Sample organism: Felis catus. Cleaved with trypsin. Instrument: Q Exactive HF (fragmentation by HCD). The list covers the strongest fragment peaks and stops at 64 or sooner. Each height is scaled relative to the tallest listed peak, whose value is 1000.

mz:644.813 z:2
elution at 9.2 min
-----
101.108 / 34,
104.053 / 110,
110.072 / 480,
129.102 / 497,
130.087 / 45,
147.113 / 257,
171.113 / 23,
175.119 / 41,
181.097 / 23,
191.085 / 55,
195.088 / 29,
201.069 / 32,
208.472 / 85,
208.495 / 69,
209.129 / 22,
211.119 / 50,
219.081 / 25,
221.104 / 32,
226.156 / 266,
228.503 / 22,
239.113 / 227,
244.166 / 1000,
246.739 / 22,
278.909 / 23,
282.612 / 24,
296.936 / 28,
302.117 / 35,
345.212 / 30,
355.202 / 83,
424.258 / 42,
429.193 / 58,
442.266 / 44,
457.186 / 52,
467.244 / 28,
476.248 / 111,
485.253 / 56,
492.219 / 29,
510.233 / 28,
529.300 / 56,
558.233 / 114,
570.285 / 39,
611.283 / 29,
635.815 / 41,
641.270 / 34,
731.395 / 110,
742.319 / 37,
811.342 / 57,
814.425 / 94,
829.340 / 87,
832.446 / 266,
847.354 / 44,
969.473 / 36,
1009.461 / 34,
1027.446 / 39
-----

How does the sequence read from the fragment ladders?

With a charge of 2+, the precursor at m/z 644.813 amounts to 1287.611 Da as a neutral molecule.

y ions read from the C-terminal end; the starting point is water plus a proton (19.018):
y1 147.113: +128.095 = K
y2 244.166: +97.053 = P
y3 345.212: +101.046 = T
y4 442.266: +97.054 = P
y5 529.300: +87.034 = S
y7 731.395: +202.095 = a mass that would fit A + M, or T + T
y8 832.446: +101.051 = T
Last y ion to MH+: 456.17 = an unassigned stretch

The b ions, taken from the N-terminus, build up from a proton (1.007):
b2 219.081: +218.074 = a mass that would fit A + M(+15.99), or M + S
b4 457.186: +238.105 = a mass that would fit H + T
b5 558.233: +101.047 = T
b? 847.354: +289.121 = an unassigned stretch

These singly charged ions give only part of the sequence: [gap 218.074][gap 238.105]T[gap 202.095]SPTPK.

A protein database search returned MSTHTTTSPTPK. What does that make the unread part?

MS weighs 218.073, for the gap of 218.074.
TH weighs 238.107, for the gap of 238.105.
TT weighs 202.095, for the gap of 202.095.
The peptide's calculated mass is 1287.613 Da.

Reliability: 99%
Fragment assignments:
101.108,immonium K
104.053,immonium M
110.072,immonium H
129.102,y1-18
130.087,y1-17
147.113,y1
191.085,a2
201.069,b2-18
211.119,internal TH-28
219.081,b2
221.104,internal TH-18
226.156,y2-18
239.113,internal TH
244.166,y2
302.117,b3-18
345.212,y3
424.258,y4-18
429.193,a4
442.266,y4
457.186,b4
476.248,y9-18^2
485.253,y9^2
529.300,y5
558.233,b5
570.285,y11-18^2
635.815,p-18^2
641.270,b6-18
731.395,y7
742.319,b7-18
814.425,y8-18
829.340,b8-18
832.446,y8
847.354,b8
1027.446,b10-18